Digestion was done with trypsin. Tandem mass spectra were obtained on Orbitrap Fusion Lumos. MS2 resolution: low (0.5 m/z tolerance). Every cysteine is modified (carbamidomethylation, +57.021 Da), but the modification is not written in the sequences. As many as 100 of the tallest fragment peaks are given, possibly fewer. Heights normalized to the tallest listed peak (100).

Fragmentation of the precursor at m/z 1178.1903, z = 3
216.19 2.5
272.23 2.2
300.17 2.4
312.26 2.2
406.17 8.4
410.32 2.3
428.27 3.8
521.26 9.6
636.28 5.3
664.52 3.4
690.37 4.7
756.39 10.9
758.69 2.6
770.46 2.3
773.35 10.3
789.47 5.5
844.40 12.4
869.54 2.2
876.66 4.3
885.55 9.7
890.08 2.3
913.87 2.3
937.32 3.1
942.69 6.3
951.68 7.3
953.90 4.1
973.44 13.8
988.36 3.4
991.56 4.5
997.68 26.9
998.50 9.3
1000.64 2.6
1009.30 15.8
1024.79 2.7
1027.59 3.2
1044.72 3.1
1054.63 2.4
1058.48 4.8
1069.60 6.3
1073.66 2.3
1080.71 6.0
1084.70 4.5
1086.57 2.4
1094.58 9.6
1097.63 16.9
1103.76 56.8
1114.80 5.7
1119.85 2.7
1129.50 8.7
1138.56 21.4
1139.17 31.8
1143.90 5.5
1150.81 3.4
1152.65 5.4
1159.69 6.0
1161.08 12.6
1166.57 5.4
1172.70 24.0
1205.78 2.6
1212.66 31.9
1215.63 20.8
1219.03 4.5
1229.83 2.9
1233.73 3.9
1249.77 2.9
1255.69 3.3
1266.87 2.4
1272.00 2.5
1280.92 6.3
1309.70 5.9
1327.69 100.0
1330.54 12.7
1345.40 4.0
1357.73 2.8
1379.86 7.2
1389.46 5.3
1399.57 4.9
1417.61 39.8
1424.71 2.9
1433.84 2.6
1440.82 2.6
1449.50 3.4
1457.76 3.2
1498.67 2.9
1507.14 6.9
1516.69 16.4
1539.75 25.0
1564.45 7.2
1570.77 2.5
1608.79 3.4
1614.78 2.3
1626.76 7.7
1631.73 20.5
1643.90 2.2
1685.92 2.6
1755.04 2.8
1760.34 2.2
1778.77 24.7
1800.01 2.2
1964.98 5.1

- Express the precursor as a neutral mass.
  Neutral mass: 3531.549 Da; formula: (m/z − 1.00728) × 3.

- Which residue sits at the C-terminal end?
  Arginine, symbol R.

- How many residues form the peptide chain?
  30 amino acid residues.

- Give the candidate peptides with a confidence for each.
  WLNRADELVDDPDSKFDVSDLEEAHDDACR
Posterior probability: 98%

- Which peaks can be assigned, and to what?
  m/z 1327.69: b11
m/z 1103.76: y19++
m/z 1417.61: y12
m/z 1212.66: b10
m/z 997.68: y17++
m/z 1539.75: b13
m/z 1778.77: y15
m/z 1215.63: y10
m/z 1631.73: y14
m/z 1097.63: b9
m/z 1516.69: y13
m/z 1009.30: b17++
m/z 973.44: y8
m/z 1330.54: y11
m/z 1161.08: y20++
m/z 844.40: y7
m/z 756.39: b6
m/z 773.35: y6
m/z 885.55: b7
m/z 1094.58: y19-H2O++
m/z 521.26: y4
m/z 406.17: y3
m/z 1626.76: b14
m/z 951.68: b16++
m/z 1564.45: b27++
m/z 1069.60: a9
m/z 1159.69: b20++
m/z 1309.70: b11-H2O
m/z 636.28: y5
m/z 1399.57: y12-H2O
m/z 1058.48: b18++
m/z 953.90: y16++
m/z 1345.40: b23++
m/z 664.52: b11++
m/z 1498.67: y13-H2O
m/z 1424.71: b12
m/z 300.17: b2
m/z 890.08: y15++
m/z 1614.78: y14-NH3
m/z 770.46: b13++
m/z 272.23: a2

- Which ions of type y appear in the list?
  y3, y4, y5, y6, y7, y8, y10, y11, y12, y13, y14, y15, y16, y17, y19 and y20.

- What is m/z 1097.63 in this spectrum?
  m/z 1097.63: b9, the first 9 residues (WLNRADELV), charge 1+.

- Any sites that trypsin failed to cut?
  2 found, after R4 and K15.

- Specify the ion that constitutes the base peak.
  m/z: 1327.69 | Ion: b11 | Description: the first 11 residues (WLNRADELVDD), charge 1+